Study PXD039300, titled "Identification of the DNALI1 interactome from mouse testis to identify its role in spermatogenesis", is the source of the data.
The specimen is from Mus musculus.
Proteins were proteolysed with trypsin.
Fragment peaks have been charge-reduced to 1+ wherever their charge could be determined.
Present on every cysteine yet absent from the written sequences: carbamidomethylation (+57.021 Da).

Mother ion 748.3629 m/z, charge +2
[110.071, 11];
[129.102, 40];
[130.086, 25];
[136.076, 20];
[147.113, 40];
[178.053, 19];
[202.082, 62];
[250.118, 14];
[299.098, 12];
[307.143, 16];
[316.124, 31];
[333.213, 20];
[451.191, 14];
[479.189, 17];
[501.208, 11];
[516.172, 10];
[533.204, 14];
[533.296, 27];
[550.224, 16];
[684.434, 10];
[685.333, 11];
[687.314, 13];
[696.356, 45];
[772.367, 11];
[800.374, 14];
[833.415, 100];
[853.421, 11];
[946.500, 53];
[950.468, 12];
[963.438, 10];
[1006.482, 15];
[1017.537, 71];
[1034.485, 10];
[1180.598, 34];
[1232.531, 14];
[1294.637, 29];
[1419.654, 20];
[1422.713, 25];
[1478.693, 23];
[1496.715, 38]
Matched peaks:
110.071,imm H
129.102,y1-H2O
130.086,y1-NH3
136.076,imm Y
147.113,y1
333.213,y3
533.296,y5
696.356,y6
800.374,b7
963.438,b8
1006.482,a9
1034.485,b9
1232.531,b11-H2O
Shortlist:
#1 VNNHATYYAESVK	fairly confident, 90%
Mods: none
Calculated mass: 1494.7103 Da
Intensity explained: 30%
Bonds covered: 5 of 12
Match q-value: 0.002
From protein: Anti-carcinoma embryonic antigen heavy chain variable region (A2NMA2)
Residues: 55-67
Observed mass: 1494.711 Da
Order taken from the database: V1-Y7, S11-V12